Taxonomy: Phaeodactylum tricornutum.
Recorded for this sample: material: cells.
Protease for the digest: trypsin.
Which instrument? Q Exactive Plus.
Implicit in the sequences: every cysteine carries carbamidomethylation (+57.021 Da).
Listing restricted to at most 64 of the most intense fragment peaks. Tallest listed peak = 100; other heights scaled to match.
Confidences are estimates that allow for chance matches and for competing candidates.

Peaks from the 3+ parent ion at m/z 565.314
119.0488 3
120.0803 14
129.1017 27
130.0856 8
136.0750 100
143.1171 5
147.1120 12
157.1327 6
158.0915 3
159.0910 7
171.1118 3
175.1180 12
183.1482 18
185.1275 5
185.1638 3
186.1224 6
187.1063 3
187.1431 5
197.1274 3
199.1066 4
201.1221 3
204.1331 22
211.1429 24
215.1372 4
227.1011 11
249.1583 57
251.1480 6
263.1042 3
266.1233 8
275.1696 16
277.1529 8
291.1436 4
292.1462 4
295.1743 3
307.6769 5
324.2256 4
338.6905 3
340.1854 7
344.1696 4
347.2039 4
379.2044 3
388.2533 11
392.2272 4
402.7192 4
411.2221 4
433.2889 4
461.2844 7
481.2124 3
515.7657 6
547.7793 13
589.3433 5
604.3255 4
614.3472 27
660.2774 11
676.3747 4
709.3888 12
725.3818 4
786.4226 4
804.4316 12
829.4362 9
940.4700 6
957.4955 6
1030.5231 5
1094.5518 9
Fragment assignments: 136.0750: Imm-Y, 249.1583: a2, 129.1017: y1-H2O, 614.3472: y6, 211.1429: internal PL, 204.1331: y2, 183.1482: internal PL-CO, 275.1696: y3, 547.7793: y10++, 709.3888: y13++, 147.1120: y1, 227.1011: internal PE, 388.2533: y4, 829.4362: y8, 1094.5518: y10, 130.0856: y1-NH3, 277.1529: b2, 266.1233: internal HQ, 340.1854: internal PEL, 461.2844: internal PLIH, 157.1327: internal LA-CO, 186.1224: y2-H2O, 940.4700: y9-NH3, 957.4955: y9, 251.1480: internal IH, 307.6769: y6++, 589.3433: internal PLIHQ, 185.1275: internal LA, 604.3255: y11++, 676.3747: internal PLIHQS, 199.1066: internal PE-CO, 725.3818: y7-NH3, 411.2221: internal PELA, 324.2256: internal PLI, 481.2124: internal HQSQ, 379.2044: internal IHQ, 187.1063: y2-NH3
Proposed peptide: LYPLIHQSQPELAGK [0.99]
Modifications: none
Chemical formula: C78H124N20O22
Intensity explained: 78%
Backbone bonds with an ion: 10 of 14
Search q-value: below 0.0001
Protein: Polyadenylate-binding protein (PHATRDRAFT_23959, B7GDQ3)
Order not shown by the fragments: L1-Y2, P3-L4, S8-Q9, P10-E11